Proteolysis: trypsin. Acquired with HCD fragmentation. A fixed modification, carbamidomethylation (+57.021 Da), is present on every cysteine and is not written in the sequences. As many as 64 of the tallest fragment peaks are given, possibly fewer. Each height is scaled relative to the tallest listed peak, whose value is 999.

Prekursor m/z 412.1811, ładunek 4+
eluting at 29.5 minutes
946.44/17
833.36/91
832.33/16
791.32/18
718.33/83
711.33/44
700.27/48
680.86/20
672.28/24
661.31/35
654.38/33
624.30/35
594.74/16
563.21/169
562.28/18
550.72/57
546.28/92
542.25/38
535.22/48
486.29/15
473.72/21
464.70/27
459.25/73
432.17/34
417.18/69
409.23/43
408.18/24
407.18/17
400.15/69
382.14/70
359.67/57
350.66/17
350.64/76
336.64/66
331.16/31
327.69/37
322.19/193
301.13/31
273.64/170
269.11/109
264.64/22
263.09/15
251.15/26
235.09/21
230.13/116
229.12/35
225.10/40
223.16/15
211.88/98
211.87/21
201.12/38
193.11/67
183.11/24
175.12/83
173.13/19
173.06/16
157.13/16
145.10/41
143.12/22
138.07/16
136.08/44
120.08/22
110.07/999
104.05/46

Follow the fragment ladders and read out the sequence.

A neutral mass of 1644.695 Da follows from the precursor at m/z 412.1811 with charge 4+.

Reading the y ions from the C-terminus, with water plus a proton (19.018) as the start:
y1 175.12: +156.10 = R
y2 322.19: +147.07 = F
y3 459.25: +137.06 = H
y4 546.28: +87.03 = S
y5 661.31: +115.03 = a mass that would fit D
y6 718.33: +57.02 = G
y7 833.36: +115.03 = D
y8 946.44: +113.08 = L/I
Remainder from the last y ion to MH+: 699.26 = a gap that this step does not resolve

b-ion series, N-terminus onward, starting at 1.007 (a proton):
b2 269.11: +268.10 = a gap that could be H + M
b3 400.15: +131.04 = M
b4 563.21: +163.06 = Y
b5 700.27: +137.06 = H

What the steps support is (268.10 Da)MYHLDG(115.03 Da)SHFR; they leave the rest open. Leu and Ile weigh the same, so both are written L.

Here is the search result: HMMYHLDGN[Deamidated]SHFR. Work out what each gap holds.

HM weighs 268.099, for the gap of 268.10.
N[Deamidated] weighs 115.027, for the gap of 115.03.
Total: 1644.693 Da calculated, 1644.695 Da from the precursor.

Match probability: 99%
Explained peaks: M immonium at 104.05, H immonium at 110.07, F immonium at 120.08, Y immonium at 136.08, int DG at 173.06, y1 at 175.12, int LD-CO at 201.12, int HL-CO at 223.16, int SH at 225.10, int LD at 229.12, y3++ at 230.13, int MM-CO at 235.09, int HL at 251.15, int MM at 263.09, y4-H2O++ at 264.64, b2 at 269.11, y4++ at 273.64, int YH at 301.13, y2 at 322.19, y5++ at 331.16, b5++ at 350.64, y6-H2O++ at 350.66, y6++ at 359.67, b3-H2O at 382.14, b3 at 400.15, b6++ at 407.18, y7-H2O++ at 408.18, y7++ at 417.18, int MYH at 432.17, y3 at 459.25, b7++ at 464.70, y8++ at 473.72, a4 at 535.22, y9++ at 542.25, y4 at 546.28, b9++ at 550.72, b4 at 563.21, y5 at 661.31, a5 at 672.28, b5 at 700.27, y6 at 718.33, y7 at 833.36, y8 at 946.44